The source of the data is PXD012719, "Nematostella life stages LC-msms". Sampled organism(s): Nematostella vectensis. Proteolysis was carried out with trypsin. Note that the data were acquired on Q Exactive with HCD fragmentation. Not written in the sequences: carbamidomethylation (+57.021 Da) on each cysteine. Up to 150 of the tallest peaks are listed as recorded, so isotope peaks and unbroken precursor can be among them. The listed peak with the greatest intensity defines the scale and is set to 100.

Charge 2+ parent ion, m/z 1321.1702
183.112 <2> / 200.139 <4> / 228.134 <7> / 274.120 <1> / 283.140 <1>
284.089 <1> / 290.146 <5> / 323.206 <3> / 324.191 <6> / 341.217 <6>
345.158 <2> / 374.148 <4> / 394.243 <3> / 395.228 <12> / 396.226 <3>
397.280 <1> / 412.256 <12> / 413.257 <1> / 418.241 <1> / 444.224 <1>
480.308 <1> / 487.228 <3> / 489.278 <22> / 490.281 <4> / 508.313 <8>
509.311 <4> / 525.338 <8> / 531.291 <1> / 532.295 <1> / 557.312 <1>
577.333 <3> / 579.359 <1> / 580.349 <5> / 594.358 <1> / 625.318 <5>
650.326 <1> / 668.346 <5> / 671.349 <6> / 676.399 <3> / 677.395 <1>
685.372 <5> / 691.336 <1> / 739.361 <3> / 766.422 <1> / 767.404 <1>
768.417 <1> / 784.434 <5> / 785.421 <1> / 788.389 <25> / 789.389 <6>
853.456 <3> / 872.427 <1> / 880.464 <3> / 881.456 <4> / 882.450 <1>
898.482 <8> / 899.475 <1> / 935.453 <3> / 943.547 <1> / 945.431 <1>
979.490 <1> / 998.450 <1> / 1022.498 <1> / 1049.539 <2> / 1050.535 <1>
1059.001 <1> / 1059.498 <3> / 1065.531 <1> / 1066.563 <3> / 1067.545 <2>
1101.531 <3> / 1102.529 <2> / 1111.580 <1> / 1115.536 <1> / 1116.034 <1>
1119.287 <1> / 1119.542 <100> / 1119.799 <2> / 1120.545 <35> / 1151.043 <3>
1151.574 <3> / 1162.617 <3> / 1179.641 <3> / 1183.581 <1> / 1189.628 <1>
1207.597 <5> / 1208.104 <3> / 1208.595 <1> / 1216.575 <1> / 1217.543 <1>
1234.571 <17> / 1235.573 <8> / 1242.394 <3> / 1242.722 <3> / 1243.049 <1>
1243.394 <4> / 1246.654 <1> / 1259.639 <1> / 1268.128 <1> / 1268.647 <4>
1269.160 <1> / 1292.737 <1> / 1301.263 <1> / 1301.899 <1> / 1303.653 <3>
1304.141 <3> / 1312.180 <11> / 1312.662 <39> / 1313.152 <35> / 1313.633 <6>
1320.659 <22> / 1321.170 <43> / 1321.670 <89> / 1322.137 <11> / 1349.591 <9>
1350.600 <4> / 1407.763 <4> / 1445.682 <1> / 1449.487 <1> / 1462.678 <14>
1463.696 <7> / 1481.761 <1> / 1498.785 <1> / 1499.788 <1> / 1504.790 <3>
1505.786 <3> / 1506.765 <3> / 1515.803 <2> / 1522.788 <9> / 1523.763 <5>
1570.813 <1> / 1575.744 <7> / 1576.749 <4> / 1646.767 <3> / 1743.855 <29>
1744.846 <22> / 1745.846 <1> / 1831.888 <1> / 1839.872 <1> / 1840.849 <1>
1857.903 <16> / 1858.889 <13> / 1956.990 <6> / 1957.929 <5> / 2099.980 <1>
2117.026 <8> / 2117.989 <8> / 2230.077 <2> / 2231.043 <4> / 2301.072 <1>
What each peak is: 200.14 is a2; 228.13 is b2; 274.12 is internal-LC; 283.14 is internal-NPA; 290.15 is y2; 323.21 is b3-18; 324.19 is b3-17; 341.22 is b3; 345.16 is internal-ALC; 374.15 is internal-CVN; 394.24 is b4-18; 395.23 is b4-17; 396.23 is internal-NPAL; 397.28 is internal-VLAL; 412.26 is b4; 413.26 is b4 13C; 418.24 is y3; 444.22 is internal-ALCV; 489.28 is y4; 490.28 is y4 13C; 508.31 is b5-17; 509.31 is b5-17 13C; 525.34 is b5; 625.32 is internal-PALLDD; 668.35 is b6-17; 685.37 is b6; 691.34 is y6; 766.42 is b7-18; 767.40 is b7-17; 784.43 is b7; 788.39 is y7; 789.39 is y7 13C; 872.43 is y16^2; 880.46 is b8-18; 881.46 is b8-17; 898.48 is b8; 935.45 is y8; 1022.50 is y9; 1049.54 is b10-17; 1050.54 is b10-17 13C; 1059.00 is y19^2; 1059.50 is y19^2 13C; 1066.56 is b10; 1101.53 is y10-18; 1102.53 is y10-18 13C; 1115.54 is y20^2; 1116.03 is y20^2 13C; 1119.54 is y10; 1120.55 is y10 13C; 1151.04 is y21^2; 1162.62 is b11-17; 1179.64 is b11; 1207.60 is y22^2; 1208.10 is y22^2 13C; 1216.58 is y11-18; 1217.54 is y11-17; 1234.57 is y11; 1235.57 is y11 13C; 1292.74 is b12; 1312.18 is p-18^2; 1312.66 is p-17^2; 1321.17 is p^2; 1321.67 is p^2 13C; 1349.59 is y12; 1350.60 is y12 13C; 1407.76 is b13; 1462.68 is y13; 1504.79 is b14-18; 1505.79 is b14-18 13C; 1522.79 is b14; 1575.74 is y14; 1576.75 is y14 13C; 1743.86 is y16; 1744.85 is y16 13C; 1745.85 is y16 13C2; 1839.87 is y17-18; 1840.85 is y17-17; 1857.90 is y17; 1956.99 is y18; 2099.98 is y19-17; 2117.03 is y19; 2230.08 is y20
Peptide: QVLALCVNPALLDDPSFPSDAKDR
Conf.: 99%
Runners-up: nothing close
Precursor mass error: +1.5 ppm; Cleavages seen: 19 of 23; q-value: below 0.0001; Protein: alanine transaminase (NEMVEDRAFT_v1g236165, A7T0S1); Residues: 83-106; Species: Nematostella vectensis; Observed mass: 2640.326 Da